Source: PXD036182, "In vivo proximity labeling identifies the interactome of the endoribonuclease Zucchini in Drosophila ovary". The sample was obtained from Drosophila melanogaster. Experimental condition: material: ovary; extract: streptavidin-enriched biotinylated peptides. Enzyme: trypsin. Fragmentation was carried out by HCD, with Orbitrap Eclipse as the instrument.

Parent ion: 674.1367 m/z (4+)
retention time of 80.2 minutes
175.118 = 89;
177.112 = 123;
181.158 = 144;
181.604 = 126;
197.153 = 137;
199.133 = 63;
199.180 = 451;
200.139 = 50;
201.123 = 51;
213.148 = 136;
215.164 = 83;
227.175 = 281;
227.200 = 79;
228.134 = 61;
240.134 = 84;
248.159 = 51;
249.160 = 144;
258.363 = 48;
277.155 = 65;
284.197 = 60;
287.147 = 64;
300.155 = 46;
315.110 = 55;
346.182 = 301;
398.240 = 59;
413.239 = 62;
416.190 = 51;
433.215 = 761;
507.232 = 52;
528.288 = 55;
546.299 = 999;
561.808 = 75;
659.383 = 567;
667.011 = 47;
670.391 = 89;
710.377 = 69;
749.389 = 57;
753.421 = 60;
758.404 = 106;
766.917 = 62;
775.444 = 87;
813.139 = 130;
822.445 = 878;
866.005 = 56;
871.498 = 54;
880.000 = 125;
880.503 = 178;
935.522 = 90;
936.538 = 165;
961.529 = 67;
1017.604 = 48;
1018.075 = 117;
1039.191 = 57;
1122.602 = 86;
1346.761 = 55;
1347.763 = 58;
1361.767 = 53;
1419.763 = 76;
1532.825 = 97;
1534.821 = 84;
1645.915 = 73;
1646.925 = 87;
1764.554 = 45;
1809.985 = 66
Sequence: IIGESESKYKLLGLNLLYLLSGNR
Estimated probability: 0.98
Modified residues: none; Calculated mass: 2692.5164 Da; Precursor mass error: +0.5 ppm; Backbone bonds with an ion: 12 of 23; From protein: 26S proteasome non-ATPase regulatory subunit 8 (Rpn12, Q9V436); Order taken from the database: S5-L12, G13-N15, G22-N23
Peak annotations: 175.118 is y1, 199.180 is a2, 200.139 is int(LN-CO), 201.123 is int(LS), 227.175 is b2, 228.134 is int(LN), 249.160 is int(LY-CO), 277.155 is int(LY), 284.197 is b3, 300.155 is int(IGE), 346.182 is y3, 398.240 is int(LGLN), 413.239 is b4, 416.190 is y4-NH3, 433.215 is y4, 528.288 is y5-H2O, 546.299 is y5, 659.383 is y6, 822.445 is y7, 880.000 is b16^2, 880.503 is b16^2+i, 935.522 is y8, 936.538 is b17^2, 1018.075 is b18^2, 1361.767 is b12, 1645.915 is b15, 1646.925 is b15+i